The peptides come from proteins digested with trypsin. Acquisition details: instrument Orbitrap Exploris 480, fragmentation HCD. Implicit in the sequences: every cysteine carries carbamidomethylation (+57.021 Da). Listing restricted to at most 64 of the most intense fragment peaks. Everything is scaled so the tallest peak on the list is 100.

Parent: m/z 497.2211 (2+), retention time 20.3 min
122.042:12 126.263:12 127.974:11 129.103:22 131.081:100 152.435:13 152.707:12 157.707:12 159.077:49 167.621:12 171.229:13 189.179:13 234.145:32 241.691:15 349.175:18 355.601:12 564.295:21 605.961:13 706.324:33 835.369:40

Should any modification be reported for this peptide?
None to report.

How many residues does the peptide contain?
The peptide has 9 residues.

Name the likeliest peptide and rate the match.
SAEDIEDSK (confidence 0.99)

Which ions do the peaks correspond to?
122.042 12 ?
126.263 12 ?
127.974 11 ?
129.103 22 y1-H2O
131.081 100 a2
152.435 13 ?
152.707 12 ?
157.707 12 ?
159.077 49 b2
167.621 12 ?
171.229 13 ?
189.179 13 ?
234.145 32 y2
241.691 15 ?
349.175 18 y3
355.601 12 ?
564.295 21 ?
605.961 13 ?
706.324 33 y6
835.369 40 y7